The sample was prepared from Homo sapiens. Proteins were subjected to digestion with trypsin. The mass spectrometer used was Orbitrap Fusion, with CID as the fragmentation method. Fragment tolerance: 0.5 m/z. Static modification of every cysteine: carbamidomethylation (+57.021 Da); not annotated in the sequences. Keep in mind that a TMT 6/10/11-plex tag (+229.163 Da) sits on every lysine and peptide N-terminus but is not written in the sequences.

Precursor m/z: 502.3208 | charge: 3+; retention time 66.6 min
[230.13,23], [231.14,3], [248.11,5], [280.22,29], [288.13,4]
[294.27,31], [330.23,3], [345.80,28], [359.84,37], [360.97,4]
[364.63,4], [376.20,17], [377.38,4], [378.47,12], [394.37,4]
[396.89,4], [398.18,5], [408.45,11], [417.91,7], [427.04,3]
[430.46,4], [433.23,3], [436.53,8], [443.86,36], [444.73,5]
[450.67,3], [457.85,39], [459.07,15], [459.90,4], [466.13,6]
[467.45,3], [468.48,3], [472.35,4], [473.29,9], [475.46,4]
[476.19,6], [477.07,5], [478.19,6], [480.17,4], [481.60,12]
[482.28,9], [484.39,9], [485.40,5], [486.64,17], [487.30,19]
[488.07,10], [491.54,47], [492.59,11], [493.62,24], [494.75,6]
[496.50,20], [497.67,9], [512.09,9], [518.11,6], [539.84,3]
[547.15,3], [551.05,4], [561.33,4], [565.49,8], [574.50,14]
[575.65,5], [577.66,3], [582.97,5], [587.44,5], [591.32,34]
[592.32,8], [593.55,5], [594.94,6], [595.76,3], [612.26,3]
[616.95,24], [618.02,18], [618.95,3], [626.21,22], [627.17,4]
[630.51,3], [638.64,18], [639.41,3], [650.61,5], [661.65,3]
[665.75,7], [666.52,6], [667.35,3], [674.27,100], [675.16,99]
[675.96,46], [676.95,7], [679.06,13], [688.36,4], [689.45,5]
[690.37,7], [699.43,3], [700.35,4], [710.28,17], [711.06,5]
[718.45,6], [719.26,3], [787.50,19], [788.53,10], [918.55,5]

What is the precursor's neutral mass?
Take the m/z, subtract 1.00728, multiply what remains by 3, and you get 1503.941 Da.

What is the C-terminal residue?
Lysine (K)

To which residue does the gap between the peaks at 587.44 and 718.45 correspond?
The residue mass of methionine (M) is 131.04, which matches the gap of 131.01.

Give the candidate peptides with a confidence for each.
{"KMPVSQK": "98%"}

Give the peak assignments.
| m/z | ion |
|---|---|
| 294.27 | b1++ |
| 345.80 | y4++ |
| 359.84 | b2++ |
| 376.20 | y1 |
| 377.38 | y1 isotope |
| 408.45 | b3++ |
| 457.85 | b4++ |
| 487.30 | y2-NH3 |
| 496.50 | parent-H2O+++ |
| 587.44 | b1 |
| 591.32 | y3 |
| 592.32 | y3 isotope |
| 718.45 | b2 |
| 719.26 | b2 isotope |
| 787.50 | y5 or a3 |
| 918.55 | y6 |

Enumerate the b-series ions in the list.
b1, b2, b3 and b4.

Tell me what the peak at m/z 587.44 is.
m/z 587.44 is labelled b1, which refers to the first residue (K), charge 1+.

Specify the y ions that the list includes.
y1, y3, y4 and y6.

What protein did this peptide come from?
Ubinuclein-1 (UBN1, Q9NPG3), residues 957 to 963.